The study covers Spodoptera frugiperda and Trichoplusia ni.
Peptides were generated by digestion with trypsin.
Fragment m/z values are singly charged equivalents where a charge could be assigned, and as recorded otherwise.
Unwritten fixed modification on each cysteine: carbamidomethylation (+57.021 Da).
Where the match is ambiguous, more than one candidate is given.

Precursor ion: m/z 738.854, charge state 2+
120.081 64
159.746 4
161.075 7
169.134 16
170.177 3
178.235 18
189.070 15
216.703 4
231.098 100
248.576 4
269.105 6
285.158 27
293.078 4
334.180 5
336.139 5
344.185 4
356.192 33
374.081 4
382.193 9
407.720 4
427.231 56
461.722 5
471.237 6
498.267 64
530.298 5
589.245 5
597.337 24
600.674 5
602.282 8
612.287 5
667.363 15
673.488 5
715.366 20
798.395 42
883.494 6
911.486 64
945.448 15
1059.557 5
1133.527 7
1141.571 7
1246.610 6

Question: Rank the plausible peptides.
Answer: GMFPVSFVHMLPD 0.98

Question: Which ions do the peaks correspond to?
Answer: y(2) (231.098); imm. F (120.081); y(8) (945.448); b(2) (189.070); int HML (382.193); a(2) (161.075); b(10) (1133.527); y(10) (1141.571); int SFVH (471.237); b(11) (1246.610); y(5) (612.287); int PVSFV (530.298); b(3) (336.139); y(3) (344.185)

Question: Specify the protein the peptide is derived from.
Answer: LOW QUALITY PROTEIN: arfGAP with SH3 domain, ANK repeat and PH domain-containing protein (LOC118273008, A0A9R0DYD4, Spodoptera frugiperda), residues 994 to 1006; it is shared, with other genes numbering 2.

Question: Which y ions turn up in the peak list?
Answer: y2, y3, y5, y8 and y10.

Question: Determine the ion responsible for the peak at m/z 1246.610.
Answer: The signal at m/z 1246.610 is annotated b(11): the first 11 residues (GMFPVSFVHML), charge 1+.